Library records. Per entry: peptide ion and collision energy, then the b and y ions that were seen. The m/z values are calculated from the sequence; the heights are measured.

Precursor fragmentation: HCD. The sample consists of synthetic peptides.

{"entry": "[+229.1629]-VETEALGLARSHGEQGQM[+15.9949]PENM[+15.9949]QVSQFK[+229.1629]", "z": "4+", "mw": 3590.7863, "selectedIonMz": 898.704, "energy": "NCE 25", "mass_to_charge": [329.239, 376.276, 523.344, 556.802, 613.824, 651.403, 665.015, 714.027, 726.871, 738.435, 747.417, 789.392, 800.389, 827.406, 837.503, 840.449, 876.418, 904.479, 919.104, 952.127, 965.562, 981.138, 997.019, 1023.824, 1070.536, 1072.847, 1183.584, 1226.640, 1240.605, 1314.123, 1452.735], "rel_int": [2, 19, 23, 6, 7, 16, 7, 35, 53, 83, 15, 23, 9, 20, 25, 7, 38, 14, 47, 100, 12, 16, 15, 9, 60, 16, 9, 11, 7, 5, 8], "label": ["b1", "y1", "y2", "y7(2+)", "y8(2+)", "y3", "b17(3+)", "b18(3+)", "y10(2+)", "y4", "b12(2+)", "b20(3+)", "y11(2+)", "b21(3+)", "y5", "b14(2+)", "b22(3+)", "b15(2+)", "b23(3+)", "b24(3+)", "y6", "b25(3+)", "b17(2+)", "b26(3+)", "b18(2+)", "b27(3+)", "b20(2+)", "y8", "b21(2+)", "b22(2+)", "y10"]}

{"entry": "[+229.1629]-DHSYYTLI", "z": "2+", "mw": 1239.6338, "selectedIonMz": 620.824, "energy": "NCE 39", "mass_to_charge": [132.102, 245.186, 345.197, 366.679, 448.211, 482.256, 498.735, 569.288, 732.351, 895.415, 996.462], "rel_int": [8, 16, 33, 57, 14, 47, 3, 100, 60, 16, 4], "label": ["y1", "y2", "b1", "b4(2+)", "b5(2+)", "b2", "b6(2+)", "b3", "b4", "b5", "b6"]}

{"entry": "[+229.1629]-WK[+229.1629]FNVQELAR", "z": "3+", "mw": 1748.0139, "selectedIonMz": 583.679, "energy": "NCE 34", "mass_to_charge": [175.119, 359.240, 387.257, 416.250, 460.792, 517.813, 567.347, 616.341, 631.377, 667.393, 695.898, 752.440, 787.958], "rel_int": [56, 33, 22, 11, 11, 44, 33, 11, 44, 22, 100, 33, 22], "label": ["y1", "y3", "b2(2+)", "b1", "b3(2+)", "b4(2+)", "b5(2+)", "y5", "b6(2+)", "y9(2+)", "b7(2+)", "b8(2+)", "b9(2+)"]}

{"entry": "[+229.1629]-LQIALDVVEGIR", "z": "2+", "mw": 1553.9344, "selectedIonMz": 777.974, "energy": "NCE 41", "mass_to_charge": [175.119, 288.203, 343.254, 345.224, 471.313, 474.267, 573.336, 584.397, 655.434, 672.404, 768.518, 787.431, 883.545, 900.515, 971.552, 982.613, 1081.682, 1084.636, 1210.724, 1212.695, 1267.746], "rel_int": [60, 5, 67, 77, 85, 8, 8, 40, 40, 100, 14, 14, 89, 11, 29, 26, 8, 21, 4, 23, 4], "label": ["y1", "y2", "b1", "y3", "b2", "y4", "y5", "b3", "b4", "y6", "b5", "y7", "b6", "y8", "y9", "b7", "b8", "y10", "b9", "y11", "b10"]}

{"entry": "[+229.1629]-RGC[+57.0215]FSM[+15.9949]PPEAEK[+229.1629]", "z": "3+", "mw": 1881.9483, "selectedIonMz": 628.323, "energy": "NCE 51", "mass_to_charge": [193.639, 222.150, 302.165, 375.700, 376.276, 386.271, 419.216, 443.293, 450.255, 492.733, 505.318, 541.260, 567.289, 576.355, 603.323, 654.307, 705.398, 750.392, 802.451, 837.424, 899.504, 984.459], "rel_int": [11, 13, 30, 20, 100, 26, 65, 38, 2, 5, 47, 5, 4, 98, 17, 4, 95, 24, 50, 42, 9, 2], "label": ["b1(2+)", "b2(2+)", "b3(2+)", "b4(2+)", "y1", "b1", "b5(2+)", "b2", "y6(2+)", "b6(2+)", "y2", "b7(2+)", "y8(2+)", "y3", "b3", "b9(2+)", "y4", "b4", "y5", "b5", "y6", "b6"]}

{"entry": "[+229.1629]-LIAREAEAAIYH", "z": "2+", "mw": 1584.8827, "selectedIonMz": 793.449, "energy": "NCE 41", "mass_to_charge": [156.077, 319.140, 343.254, 432.224, 456.338, 506.803, 527.375, 542.322, 577.840, 634.382, 683.477, 812.519, 883.556, 1012.599, 1083.636, 1154.673, 1243.643, 1267.757, 1430.820], "rel_int": [100, 19, 11, 1, 11, 15, 8, 18, 26, 6, 3, 2, 2, 16, 14, 26, 1, 6, 3], "label": ["y1", "y2", "b1", "y3", "b2", "b7(2+)", "b3", "b8(2+)", "b9(2+)", "b10(2+)", "b4", "b5", "b6", "b7", "b8", "b9", "y11", "b10", "b11"]}

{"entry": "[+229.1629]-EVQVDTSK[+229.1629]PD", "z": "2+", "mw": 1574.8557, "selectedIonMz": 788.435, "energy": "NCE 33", "mass_to_charge": [231.098, 359.213, 458.281, 586.340, 588.355, 673.390, 675.387, 685.408, 721.916, 776.435, 800.435, 891.462, 901.483, 988.515, 990.531, 1118.589, 1217.657], "rel_int": [2, 26, 20, 17, 5, 100, 7, 11, 7, 32, 34, 15, 5, 5, 10, 11, 12], "label": ["y2", "b1", "b2", "b3", "y3", "b8(2+)", "y4", "b4", "b9(2+)", "y5", "b5", "y6", "b6", "b7", "y7", "y8", "y9"]}

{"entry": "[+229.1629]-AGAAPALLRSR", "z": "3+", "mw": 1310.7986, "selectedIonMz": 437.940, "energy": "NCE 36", "mass_to_charge": [175.119, 209.630, 262.151, 266.172, 301.207, 322.714, 358.229, 406.759, 418.252, 429.266, 442.277, 477.796, 500.303, 506.307, 525.835, 531.336, 569.351, 597.356, 644.420, 668.393, 715.457, 781.477, 812.510, 883.547, 894.561, 954.584, 1011.606], "rel_int": [19, 1, 12, 5, 6, 4, 14, 28, 4, 64, 9, 4, 100, 22, 6, 7, 7, 3, 6, 30, 6, 7, 21, 4, 1, 2, 3], "label": ["y1", "y3(2+)", "y2", "y4(2+)", "b1", "y5(2+)", "b2", "y7(2+)", "y3", "b3", "y8(2+)", "y9(2+)", "b4", "y10(2+)", "b9(2+)", "y4", "b10(2+)", "b5", "y5", "b6", "y6", "b7", "y7", "y8", "b8", "y9", "y10"]}

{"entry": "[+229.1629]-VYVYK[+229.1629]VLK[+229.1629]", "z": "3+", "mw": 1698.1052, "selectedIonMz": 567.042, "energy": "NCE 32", "mass_to_charge": [329.239, 376.276, 473.347, 489.360, 492.302, 554.878, 556.349, 588.428, 591.370, 604.413, 605.884, 662.426, 685.944, 754.434, 1108.749], "rel_int": [47, 23, 9, 19, 14, 34, 25, 18, 15, 28, 28, 22, 100, 3, 2], "label": ["b1", "y1", "y4(2+)", "y2", "b2", "y5(2+)", "b5(2+)", "y3", "b3", "y6(2+)", "b6(2+)", "b7(2+)", "y7(2+)", "b4", "y5"]}